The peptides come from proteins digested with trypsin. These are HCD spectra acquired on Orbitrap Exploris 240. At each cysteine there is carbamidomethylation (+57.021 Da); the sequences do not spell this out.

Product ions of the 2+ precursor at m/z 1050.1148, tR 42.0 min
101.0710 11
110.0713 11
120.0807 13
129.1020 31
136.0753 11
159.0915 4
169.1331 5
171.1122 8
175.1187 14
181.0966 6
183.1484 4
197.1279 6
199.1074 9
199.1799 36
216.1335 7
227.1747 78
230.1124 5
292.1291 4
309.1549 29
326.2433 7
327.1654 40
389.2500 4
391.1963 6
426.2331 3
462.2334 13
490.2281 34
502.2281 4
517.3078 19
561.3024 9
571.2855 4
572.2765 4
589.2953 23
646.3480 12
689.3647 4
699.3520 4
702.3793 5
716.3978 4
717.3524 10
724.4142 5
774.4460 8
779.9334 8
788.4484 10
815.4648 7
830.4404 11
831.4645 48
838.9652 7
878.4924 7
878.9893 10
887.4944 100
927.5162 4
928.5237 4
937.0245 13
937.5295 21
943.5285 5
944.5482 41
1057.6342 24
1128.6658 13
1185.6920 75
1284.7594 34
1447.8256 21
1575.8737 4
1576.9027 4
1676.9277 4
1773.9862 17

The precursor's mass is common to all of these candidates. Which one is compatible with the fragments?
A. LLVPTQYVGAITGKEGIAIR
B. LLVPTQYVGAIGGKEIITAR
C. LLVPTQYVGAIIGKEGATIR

Candidate C: LLVPTQYVGAIIGKEGATIR. Matched ions (b and y): 18 for A, 18 for B and 23 for C.

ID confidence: confident
Identified fragments:
m/z 175.1187: y1
m/z 389.2500: y3
m/z 517.3078: y5
m/z 646.3480: y6
m/z 774.4460: y7
m/z 831.4645: y8
m/z 944.5482: y9
m/z 1057.6342: y10
m/z 1128.6658: y11
m/z 1185.6920: y12
m/z 1284.7594: y13
m/z 1447.8256: y14
m/z 724.4142: y14^2
m/z 1575.8737: y15
m/z 788.4484: y15^2
m/z 1676.9277: y16
m/z 838.9652: y16^2
m/z 1773.9862: y17
m/z 887.4944: y17^2
m/z 937.0245: y18^2
m/z 227.1747: b2
m/z 326.2433: b3
m/z 815.4648: b7
m/z 927.5162: y9-17
m/z 779.9334: y15-17^2
m/z 878.4924: y17-18^2
m/z 878.9893: y17-17^2
m/z 928.5237: y18-17^2
m/z 199.1799: a2
m/z 169.1331: internal VP-28
m/z 171.1122: internal IG
m/z 181.0966: internal PT-18
m/z 197.1279: internal VP
m/z 199.1074: internal PT
m/z 230.1124: internal TQ
m/z 292.1291: internal QY
m/z 309.1549: internal PTQ-18
m/z 327.1654: internal PTQ
m/z 391.1963: internal QYV
m/z 426.2331: internal VPTQ
m/z 490.2281: internal PTQY
m/z 589.2953: internal PTQYV
m/z 101.0710: imm(Q)
m/z 136.0753: imm(Y)
m/z 937.5295: y18^2+i